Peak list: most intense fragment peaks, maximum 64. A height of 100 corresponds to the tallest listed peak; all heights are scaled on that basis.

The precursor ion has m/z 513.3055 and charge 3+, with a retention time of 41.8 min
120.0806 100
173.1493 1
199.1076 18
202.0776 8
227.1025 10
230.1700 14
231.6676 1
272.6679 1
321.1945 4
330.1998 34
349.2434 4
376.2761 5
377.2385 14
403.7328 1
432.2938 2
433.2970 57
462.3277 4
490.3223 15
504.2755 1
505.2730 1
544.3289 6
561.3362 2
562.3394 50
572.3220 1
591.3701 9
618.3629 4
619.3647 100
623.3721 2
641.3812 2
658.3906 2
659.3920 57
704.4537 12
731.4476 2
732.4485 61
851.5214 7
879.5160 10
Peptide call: [TMT6plex]-FIELFPEGK[TMT6plex] - 0.99
Modifications: a TMT 6/10/11-plex tag on the N-terminus and a TMT 6/10/11-plex tag on K9; Molecular formula: C69[13C]8H118N12[15N]2O18; Calculated monoisotopic mass: 1536.8958 Da; Matched intensity: 95%
Peak assignments:
619.36 → b(3)
120.08 → immonium F
732.45 → b(4)
659.39 → y(4)
433.30 → y(2)
562.34 → y(3)
330.20 → y(4)(2+)
199.11 → PE-CO internal
490.32 → b(2)
230.17 → intact tag
377.24 → b(1)
704.45 → a(4)
227.10 → PE internal
879.52 → b(5)
591.37 → a(3)
851.52 → a(5)
544.33 → y(3)-H2O
376.28 → y(1)
321.19 → y(4)-H2O(2+)
462.33 → a(2)
349.24 → a(1)
641.38 → y(4)-H2O
272.67 → y(3)-H2O(2+)
403.73 → y(5)(2+)

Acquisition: Origin (species): Chryseobacterium sp. P567. Conditions of this sample: strain: WX1; material: cells; time: 24 h; medium: doxycycline degradation medium. The proteins underwent trypsin digestion. Instrument: Orbitrap Exploris 480 (fragmentation by HCD).